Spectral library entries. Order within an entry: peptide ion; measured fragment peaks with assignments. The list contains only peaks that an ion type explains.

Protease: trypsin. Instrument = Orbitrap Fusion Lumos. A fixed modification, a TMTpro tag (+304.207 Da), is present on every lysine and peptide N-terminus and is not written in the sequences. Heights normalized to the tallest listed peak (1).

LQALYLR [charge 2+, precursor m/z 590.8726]
136.08 / 0.281 = Y immonium, 175.12 / 0.708 = y1,
271.18 / 0.244 = y2-NH3, 305.21 / 0.262 = tag ion,
390.30 / 0.181 = a1, 418.30 / 0.448 = b1,
434.24 / 0.142 = y3-NH3, 546.36 / 0.419 = b2,
564.35 / 0.079 = y4, 617.39 / 1.000 = b3,
635.39 / 0.194 = y5, 702.48 / 0.111 = a4,
730.48 / 0.845 = b4, 763.44 / 0.234 = y6,
893.54 / 0.461 = b5
ID confidence: near certain

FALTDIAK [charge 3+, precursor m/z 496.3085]
120.08 / 0.144 = F immonium, 305.21 / 0.206 = tag ion,
451.32 / 1.000 = y1, 452.28 / 0.418 = b1,
522.36 / 0.756 = y2, 523.32 / 0.715 = b2,
636.41 / 0.220 = b3, 750.47 / 0.129 = y4,
852.48 / 0.662 = b5
ID confidence: near certain

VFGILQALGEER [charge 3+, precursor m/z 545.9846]
120.08 / 0.308 = F immonium, 304.16 / 0.236 = y2,
305.21 / 0.439 = tag ion, 404.28 / 0.303 = b1,
490.23 / 0.459 = y4, 603.31 / 0.401 = y5,
608.37 / 1.000 = b3, 674.35 / 0.415 = y6,
693.46 / 0.265 = a4, 721.46 / 0.589 = b4
ID confidence: near certain